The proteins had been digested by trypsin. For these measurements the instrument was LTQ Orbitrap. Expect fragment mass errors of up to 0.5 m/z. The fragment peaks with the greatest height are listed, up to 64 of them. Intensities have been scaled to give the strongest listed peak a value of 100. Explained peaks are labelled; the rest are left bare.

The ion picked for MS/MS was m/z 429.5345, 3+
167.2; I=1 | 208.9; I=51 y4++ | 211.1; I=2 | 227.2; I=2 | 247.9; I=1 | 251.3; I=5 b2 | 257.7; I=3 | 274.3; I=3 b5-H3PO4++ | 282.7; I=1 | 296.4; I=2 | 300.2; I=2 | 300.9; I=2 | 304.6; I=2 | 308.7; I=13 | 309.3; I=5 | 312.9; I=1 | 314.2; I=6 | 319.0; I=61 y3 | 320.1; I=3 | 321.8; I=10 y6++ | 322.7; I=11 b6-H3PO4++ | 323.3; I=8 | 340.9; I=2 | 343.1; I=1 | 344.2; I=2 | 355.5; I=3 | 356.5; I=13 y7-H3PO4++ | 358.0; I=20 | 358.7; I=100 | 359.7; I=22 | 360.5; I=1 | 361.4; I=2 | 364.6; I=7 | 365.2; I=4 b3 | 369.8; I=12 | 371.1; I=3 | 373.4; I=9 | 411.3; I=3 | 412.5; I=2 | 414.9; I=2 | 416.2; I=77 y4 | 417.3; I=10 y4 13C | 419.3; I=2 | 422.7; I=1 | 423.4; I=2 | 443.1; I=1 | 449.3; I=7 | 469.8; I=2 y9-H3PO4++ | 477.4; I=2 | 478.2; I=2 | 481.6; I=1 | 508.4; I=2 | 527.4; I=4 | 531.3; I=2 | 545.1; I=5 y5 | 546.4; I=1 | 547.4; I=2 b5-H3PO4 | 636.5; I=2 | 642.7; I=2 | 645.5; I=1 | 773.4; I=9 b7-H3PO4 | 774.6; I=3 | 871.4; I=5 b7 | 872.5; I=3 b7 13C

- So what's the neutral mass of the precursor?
  The value is 1285.582 Da, the product of (m/z − 1.00728) and 3.

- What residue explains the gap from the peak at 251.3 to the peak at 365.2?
  The spacing comes out at 113.9. That corresponds to asparagine (N), residue mass 114.0.

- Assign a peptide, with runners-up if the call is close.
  {"LHNLS[+79.9663]PEPGSR": "99%"}

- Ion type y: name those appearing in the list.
  y3, y4, y5 and y6.

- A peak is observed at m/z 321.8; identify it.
  The ion y6++ gives the peak at m/z 321.8; it corresponds to the last 6 residues (PEPGSR), charge 2+.